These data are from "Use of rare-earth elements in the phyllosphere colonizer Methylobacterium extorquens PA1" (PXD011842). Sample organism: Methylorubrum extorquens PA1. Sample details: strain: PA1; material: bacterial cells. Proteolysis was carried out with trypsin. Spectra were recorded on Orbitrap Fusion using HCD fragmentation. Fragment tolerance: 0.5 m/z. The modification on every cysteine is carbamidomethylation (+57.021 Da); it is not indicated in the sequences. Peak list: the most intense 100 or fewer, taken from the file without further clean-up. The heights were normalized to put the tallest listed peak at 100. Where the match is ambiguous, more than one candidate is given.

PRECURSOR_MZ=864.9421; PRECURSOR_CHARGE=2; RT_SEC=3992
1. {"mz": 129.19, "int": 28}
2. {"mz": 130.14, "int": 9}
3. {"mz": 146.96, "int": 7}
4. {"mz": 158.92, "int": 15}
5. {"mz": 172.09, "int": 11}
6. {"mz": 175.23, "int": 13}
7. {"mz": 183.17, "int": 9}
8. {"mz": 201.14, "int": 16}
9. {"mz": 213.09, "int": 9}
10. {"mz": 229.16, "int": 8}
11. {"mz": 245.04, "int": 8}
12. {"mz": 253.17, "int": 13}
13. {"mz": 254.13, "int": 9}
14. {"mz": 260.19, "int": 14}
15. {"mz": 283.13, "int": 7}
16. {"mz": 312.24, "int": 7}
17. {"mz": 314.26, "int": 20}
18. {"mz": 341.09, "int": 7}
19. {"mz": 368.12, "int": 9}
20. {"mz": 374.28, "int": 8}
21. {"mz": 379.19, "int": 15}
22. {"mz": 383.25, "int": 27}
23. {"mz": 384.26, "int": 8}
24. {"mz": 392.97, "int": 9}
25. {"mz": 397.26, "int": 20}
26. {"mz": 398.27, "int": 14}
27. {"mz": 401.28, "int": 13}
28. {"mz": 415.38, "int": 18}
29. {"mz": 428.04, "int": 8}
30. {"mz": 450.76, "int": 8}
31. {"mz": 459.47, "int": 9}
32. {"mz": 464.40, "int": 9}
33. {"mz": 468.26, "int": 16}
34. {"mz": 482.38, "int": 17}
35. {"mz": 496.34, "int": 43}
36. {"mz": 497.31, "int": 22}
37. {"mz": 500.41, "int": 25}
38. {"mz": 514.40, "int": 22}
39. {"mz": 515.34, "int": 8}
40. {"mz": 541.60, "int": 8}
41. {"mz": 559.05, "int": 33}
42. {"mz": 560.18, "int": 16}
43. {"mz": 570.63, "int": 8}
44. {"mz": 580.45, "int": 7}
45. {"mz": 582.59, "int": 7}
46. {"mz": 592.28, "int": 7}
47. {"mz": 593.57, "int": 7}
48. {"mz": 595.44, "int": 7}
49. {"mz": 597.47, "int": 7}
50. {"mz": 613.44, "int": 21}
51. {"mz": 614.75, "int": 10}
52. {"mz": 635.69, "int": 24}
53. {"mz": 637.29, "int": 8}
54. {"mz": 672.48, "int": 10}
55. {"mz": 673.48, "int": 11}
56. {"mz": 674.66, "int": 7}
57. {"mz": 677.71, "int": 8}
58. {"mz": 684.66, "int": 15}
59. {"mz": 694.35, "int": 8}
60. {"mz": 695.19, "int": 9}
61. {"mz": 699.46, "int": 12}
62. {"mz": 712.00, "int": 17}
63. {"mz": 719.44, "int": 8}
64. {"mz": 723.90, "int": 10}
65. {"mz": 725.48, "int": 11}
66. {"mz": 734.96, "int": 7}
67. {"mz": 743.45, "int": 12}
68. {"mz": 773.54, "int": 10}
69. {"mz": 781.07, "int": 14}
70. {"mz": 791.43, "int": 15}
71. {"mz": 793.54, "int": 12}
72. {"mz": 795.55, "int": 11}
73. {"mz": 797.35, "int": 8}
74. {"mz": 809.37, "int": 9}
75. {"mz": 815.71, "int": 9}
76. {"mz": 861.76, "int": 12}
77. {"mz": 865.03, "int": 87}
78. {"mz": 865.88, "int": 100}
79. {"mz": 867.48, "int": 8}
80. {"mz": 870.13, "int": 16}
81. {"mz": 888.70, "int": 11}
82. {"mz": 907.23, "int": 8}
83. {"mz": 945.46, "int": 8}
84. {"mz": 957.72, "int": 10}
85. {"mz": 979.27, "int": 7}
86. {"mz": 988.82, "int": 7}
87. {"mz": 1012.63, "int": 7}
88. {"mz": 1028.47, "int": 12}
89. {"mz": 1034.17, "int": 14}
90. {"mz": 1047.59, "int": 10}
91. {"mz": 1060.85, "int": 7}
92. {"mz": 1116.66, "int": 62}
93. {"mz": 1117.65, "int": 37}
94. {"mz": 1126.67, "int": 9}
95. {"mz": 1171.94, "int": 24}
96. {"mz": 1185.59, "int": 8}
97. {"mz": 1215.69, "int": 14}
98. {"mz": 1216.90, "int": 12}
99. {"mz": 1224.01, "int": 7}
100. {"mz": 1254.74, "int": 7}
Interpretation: EAITVVPQDVSMFHR (prob. 99%)
Theoretical neutral mass: 1727.8665 Da | Intensity explained: 25% | Cleavages seen: 8 of 14 | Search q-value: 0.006
Peak annotations: y1 175.23; y2 312.24; y3 459.47; y9 1116.66; y9++ 559.05; y10 1215.69; b2 201.14; b3 314.26; b4 415.38; b5 514.40; b6 613.44; b2-H2O 183.17; b4-H2O 397.26; b5-H2O 496.34; b6-H2O 595.44; b5 M+1 515.34; y9 M+1 1117.65